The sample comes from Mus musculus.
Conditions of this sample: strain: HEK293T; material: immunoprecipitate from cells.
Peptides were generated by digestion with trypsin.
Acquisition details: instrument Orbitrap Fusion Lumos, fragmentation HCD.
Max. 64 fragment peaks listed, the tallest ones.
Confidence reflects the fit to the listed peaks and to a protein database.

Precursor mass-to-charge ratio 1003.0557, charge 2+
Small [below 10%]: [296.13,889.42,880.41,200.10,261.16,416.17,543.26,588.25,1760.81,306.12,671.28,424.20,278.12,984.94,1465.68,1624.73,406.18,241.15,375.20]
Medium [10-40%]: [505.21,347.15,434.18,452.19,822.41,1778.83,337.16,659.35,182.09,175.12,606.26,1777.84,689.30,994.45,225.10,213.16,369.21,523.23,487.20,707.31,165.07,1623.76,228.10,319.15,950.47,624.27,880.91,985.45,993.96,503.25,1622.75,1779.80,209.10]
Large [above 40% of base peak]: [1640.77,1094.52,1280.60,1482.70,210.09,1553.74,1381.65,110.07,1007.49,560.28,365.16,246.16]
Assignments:
175.12	y1
246.16	y2
110.07	imm(H)
Call: HGRRLGAVPLPYGAGAWAR
Match confidence: 55%
Precursor neutral mass: 2004.097 Da